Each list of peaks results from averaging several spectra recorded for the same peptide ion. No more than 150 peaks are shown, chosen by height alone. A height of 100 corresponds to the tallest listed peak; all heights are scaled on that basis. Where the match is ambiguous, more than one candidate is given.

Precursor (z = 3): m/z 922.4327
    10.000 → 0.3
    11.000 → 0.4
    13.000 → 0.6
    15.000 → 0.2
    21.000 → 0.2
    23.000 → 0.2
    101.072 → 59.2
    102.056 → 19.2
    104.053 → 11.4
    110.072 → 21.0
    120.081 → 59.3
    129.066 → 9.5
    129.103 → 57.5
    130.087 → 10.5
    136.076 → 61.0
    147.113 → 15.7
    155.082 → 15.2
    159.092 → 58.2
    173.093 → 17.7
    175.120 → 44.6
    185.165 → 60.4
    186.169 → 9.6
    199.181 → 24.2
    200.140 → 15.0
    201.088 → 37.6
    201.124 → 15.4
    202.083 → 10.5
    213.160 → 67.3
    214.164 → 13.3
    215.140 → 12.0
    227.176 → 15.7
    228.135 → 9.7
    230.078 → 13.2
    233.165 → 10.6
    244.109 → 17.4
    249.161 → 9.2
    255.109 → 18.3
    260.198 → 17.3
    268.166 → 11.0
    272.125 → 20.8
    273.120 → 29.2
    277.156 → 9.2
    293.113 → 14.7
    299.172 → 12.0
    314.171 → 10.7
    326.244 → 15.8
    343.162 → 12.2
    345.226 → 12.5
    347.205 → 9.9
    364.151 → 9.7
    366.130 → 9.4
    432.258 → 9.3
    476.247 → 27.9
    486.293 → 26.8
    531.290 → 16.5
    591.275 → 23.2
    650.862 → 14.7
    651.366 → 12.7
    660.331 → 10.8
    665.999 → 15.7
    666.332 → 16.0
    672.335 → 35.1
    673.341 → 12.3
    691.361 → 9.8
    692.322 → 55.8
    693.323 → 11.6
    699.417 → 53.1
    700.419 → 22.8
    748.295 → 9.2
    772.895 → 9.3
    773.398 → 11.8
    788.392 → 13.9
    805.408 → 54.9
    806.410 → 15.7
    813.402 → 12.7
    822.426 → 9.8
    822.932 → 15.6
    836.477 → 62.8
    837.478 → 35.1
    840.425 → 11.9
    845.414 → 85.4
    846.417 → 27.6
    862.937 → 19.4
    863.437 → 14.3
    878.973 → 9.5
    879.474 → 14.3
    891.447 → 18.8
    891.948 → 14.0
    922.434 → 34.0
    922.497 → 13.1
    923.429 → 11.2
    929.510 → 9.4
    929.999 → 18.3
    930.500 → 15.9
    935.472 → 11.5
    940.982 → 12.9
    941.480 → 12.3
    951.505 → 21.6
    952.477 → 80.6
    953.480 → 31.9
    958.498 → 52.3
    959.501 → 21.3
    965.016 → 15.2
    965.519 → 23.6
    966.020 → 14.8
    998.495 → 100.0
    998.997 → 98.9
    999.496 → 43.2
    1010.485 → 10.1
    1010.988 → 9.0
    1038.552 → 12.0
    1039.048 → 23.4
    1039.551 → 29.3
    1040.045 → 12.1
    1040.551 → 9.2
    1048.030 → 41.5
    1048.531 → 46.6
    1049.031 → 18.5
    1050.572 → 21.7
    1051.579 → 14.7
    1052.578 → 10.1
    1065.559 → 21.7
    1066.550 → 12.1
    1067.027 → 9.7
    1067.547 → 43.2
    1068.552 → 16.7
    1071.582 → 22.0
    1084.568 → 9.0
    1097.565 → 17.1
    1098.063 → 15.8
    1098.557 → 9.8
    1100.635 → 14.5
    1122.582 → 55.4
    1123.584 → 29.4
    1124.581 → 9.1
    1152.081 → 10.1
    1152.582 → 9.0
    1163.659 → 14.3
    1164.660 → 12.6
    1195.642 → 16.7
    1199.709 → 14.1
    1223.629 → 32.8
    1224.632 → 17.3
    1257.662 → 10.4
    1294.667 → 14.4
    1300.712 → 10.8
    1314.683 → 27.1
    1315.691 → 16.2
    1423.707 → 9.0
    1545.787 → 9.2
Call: SNASC(cam)EVEFQDAIGWLLGQEGEGIR [99%]
Chemical formula: C118H181N33O42S
Matched intensity: 22%
Bonds covered: 13 of 24
Peak annotations:
- 175.120: y1
- 345.226: y3
- 531.290: y5
- 660.331: y6
- 788.392: y7
- 845.414: y8
- 958.498: y9
- 1071.582: y10
- 1257.662: y11
- 1314.683: y12
- 202.083: b2
- 273.120: b3
- 748.295: b7
- 862.937: y16-17(2+)
- 255.109: b3-18
- 922.434: precursor(3+)
- 299.172: int LGQ
- 101.072: Q immonium
- 102.056: E immonium
- 120.081: F immonium
- 159.092: W immonium
- 846.417: y8+i
- 863.437: y16-17(2+)+i
- 959.501: y9+i
- 1315.691: y12+i

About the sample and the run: The sample under study is from Escherichia coli. MS/MS fragmentation: HCD.